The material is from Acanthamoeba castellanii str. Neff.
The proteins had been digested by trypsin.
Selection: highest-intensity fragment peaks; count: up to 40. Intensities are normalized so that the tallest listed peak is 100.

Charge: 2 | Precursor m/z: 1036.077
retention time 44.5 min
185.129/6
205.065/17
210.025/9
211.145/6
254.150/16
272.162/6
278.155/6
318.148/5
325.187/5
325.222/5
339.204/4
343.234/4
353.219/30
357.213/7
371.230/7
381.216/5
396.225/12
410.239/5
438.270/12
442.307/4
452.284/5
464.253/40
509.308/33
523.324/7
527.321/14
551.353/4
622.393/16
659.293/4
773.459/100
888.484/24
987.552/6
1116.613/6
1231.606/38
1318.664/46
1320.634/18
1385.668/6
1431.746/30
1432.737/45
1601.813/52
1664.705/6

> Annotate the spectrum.
278.155 y2 +MK; 464.253 y4 +SV; 773.459 y7 +PLV; 888.484 y8 +D; 987.552 y9 +V; 1116.613 y10 +E; 1231.606 y11 +D; 1318.664 y12 +S; 1431.746 y13 +L; 185.129 b2 +AL; 272.162 b3 +S; 371.230 b4 +V; 527.321 b6 +VG; 254.150 b3-18; 353.219 b4-18; 452.284 b5-18; 509.308 b6-18; 622.393 b7-18; 343.234 a4; 211.145 int. PL; 318.148 int. SVM

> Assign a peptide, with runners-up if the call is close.
1. ALSVVGILSDEVDPLVSVMK (high, 90%)